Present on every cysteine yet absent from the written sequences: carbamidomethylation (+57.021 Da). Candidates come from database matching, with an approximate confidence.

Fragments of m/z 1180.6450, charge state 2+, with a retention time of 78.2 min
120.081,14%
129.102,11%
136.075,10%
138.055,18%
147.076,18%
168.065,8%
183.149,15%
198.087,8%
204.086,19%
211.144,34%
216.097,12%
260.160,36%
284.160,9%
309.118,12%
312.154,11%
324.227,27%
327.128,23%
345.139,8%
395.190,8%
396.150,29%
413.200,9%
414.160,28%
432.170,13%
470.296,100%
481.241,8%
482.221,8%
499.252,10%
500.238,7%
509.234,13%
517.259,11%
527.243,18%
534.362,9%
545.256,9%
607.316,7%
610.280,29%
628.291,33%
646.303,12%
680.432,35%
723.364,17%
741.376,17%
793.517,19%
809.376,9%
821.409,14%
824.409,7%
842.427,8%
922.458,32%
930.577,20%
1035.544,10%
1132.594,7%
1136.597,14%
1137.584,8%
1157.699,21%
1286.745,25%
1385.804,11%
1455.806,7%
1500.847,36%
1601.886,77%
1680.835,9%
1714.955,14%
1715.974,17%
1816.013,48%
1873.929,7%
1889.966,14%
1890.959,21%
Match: ESQSLTLTDVENLHLPLPLLQ
How sure: 99%
Calculated mass: 2359.2635 Da
Precursor mass error: +5.1 ppm
Share of listed intensity explained: 66%
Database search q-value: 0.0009
Protein match: Beta-casein (CSN2, P02666)
Location: 136-156
Organism: Bos taurus
Neutral mass: 2359.275 Da
Marked peaks:
- y(1), 147.076
- LP-CO internal, 183.149
- SQ-H2O internal, 198.087
- LP internal, 211.144
- SQ internal, 216.097
- y(2), 260.160
- LPL internal, 324.227
- b(3)-H2O, 327.128
- b(3), 345.139
- b(4)-H2O, 414.160
- b(4), 432.170
- y(4), 470.296
- a(5), 517.259
- b(5)-H2O, 527.243
- PLPLL internal, 534.362
- b(5), 545.256
- b(6)-H2O, 628.291
- b(6), 646.303
- y(6), 680.432
- b(7)-H2O, 741.376
- y(7), 793.517
- b(8)-H2O, 842.427
- y(8), 930.577
- y(10), 1157.699
- y(11), 1286.745
- y(12), 1385.804
- y(13), 1500.847
- y(14), 1601.886
- b(15), 1680.835
- y(15), 1714.955
- y(16), 1816.013
- b(17)-NH3, 1873.929
- b(17), 1890.959

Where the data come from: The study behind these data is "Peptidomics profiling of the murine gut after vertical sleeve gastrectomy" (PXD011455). The sample was sourced from Mus musculus. Conditions of this sample: extract: 80% acetonitrile supernatant, HLB solid phase extraction, reduced and alkylated peptides. No protease step here; the peptides were measured undigested. Spectra from Q Exactive.